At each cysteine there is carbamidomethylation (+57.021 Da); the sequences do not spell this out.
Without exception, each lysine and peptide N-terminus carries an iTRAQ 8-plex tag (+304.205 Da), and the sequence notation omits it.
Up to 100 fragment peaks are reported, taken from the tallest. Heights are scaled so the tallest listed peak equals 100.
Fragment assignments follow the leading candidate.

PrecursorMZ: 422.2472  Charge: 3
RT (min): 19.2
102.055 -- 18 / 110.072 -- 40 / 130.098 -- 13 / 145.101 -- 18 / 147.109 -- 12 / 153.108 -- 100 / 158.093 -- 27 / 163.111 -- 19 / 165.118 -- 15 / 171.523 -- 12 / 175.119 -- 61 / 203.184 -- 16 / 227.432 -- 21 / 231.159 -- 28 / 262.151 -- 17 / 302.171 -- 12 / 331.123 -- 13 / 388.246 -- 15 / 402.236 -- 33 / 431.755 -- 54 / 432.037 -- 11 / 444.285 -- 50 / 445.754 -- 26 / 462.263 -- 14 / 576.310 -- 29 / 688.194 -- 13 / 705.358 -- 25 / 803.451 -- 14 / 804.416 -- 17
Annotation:
175.119	y1
402.236	b4^2
576.310	y5
231.159	b1^2
158.093	y1-17
445.754	b5^2
705.358	y6
102.055	immonium E
804.416	y7
262.151	y2
462.263	y4
331.123	int(ENS)
Rank 1: RVENSISR
Assignment confidence: 99%
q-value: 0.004; Neutral mass: 1263.720 Da; Residues the ladder does not order: none

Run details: The material is from Capra hircus. Sample details: strain: Anhui white goat; material: ovary; itraq mix: prepubertal and pubertal ovaries. Digestion of the proteins employed trypsin. Mass spectrometer used: Q Exactive HF.